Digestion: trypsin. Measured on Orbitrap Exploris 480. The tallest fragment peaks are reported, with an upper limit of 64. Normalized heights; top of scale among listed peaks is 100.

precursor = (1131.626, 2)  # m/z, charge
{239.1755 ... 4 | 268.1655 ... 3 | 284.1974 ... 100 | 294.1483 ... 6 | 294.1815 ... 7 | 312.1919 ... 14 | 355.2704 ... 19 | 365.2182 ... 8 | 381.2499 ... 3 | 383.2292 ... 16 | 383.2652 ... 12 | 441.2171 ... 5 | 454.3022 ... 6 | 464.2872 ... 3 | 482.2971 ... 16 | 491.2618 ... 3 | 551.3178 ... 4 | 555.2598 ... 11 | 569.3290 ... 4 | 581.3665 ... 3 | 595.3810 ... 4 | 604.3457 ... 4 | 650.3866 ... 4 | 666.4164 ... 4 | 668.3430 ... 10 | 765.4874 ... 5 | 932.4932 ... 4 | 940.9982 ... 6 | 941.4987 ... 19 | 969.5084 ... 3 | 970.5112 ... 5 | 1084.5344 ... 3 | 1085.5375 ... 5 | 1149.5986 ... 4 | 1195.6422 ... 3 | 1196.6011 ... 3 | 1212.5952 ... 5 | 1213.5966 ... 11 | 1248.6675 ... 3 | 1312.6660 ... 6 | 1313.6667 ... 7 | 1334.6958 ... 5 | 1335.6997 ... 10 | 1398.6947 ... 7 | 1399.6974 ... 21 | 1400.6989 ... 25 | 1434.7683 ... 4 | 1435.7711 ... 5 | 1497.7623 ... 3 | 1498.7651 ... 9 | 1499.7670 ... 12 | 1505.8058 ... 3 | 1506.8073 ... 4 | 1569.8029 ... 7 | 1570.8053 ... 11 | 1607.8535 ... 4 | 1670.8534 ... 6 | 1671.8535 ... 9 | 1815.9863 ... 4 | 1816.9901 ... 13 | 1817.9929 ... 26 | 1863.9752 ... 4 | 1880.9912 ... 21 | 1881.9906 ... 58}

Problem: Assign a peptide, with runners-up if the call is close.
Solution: {"VLAVPLTAVSVQDTTVLNFM(+15.99)K": 0.99}

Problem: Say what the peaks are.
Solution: 294.15 = y2, 441.22 = y3, 555.26 = y4, 668.34 = y5, 969.51 = y8, 1084.53 = y9, 1212.60 = y10, 1398.69 = y12, 1497.76 = y13, 284.20 = b3, 383.27 = b4, 765.49 = b8, 491.26 = y4-64, 604.35 = y5-64, 1334.70 = y12-64, 1815.99 = y17-64, 355.27 = a4, 268.17 = internal AVP, 294.18 = internal PLT-18, 312.19 = internal PLT, 381.25 = internal LAVP, 383.23 = internal PLTA, 482.30 = internal PLTAV, 569.33 = internal PLTAVS

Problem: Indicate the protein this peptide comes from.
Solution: Flagellar associated protein (CHLRE_02g081050v5, A0A2K3E0J7), residues 114 to 134.

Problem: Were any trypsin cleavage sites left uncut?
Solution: None present.